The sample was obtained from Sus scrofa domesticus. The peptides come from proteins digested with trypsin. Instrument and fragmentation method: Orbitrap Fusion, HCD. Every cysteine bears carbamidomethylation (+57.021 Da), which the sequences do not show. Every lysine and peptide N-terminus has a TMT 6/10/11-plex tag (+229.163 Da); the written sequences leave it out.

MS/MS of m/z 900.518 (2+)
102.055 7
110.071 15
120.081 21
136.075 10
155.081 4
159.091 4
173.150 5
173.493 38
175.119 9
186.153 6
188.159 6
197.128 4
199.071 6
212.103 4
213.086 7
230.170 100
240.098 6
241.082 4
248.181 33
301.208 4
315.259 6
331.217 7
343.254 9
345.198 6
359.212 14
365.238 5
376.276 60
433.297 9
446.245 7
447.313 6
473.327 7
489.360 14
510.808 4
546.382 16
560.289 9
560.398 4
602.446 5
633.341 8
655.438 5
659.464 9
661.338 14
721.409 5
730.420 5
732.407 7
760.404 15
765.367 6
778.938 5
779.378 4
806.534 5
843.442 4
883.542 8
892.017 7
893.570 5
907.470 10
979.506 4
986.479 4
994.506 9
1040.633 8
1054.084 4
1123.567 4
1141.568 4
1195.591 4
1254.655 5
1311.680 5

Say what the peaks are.
mz,ion
102.055,immonium E
120.081,immonium F
230.170,intact tag
331.217,a1+
359.212,b1+
376.276,y1+
446.245,b2+
489.360,y2+
546.382,y3+
560.289,b3+
633.341,a4+
659.464,y4+
661.338,b4+
721.409,y11++
732.407,a5+
760.404,b5+
806.534,y5+
893.570,y6+
907.470,b6+
994.506,b7+
1040.633,y7+
1123.567,b8-H2O+
1141.568,b8+
1254.655,b9+
1311.680,b10+

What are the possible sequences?
1) ESNTVFSFLGLK (prob. 99%)

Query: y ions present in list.
y1, y2, y3, y4, y5, y6, y7 and y11.

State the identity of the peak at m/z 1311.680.
m/z 1311.680, ion b10+, the first 10 residues (ESNTVFSFLG), charge 1+.

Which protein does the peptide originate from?
SH3 domain binding glutamate rich protein like 2 (SH3BGRL2, A0A8D1HKK3), residues 134 to 145 (shared; other genes: 2).

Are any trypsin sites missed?
Missed sites: 0.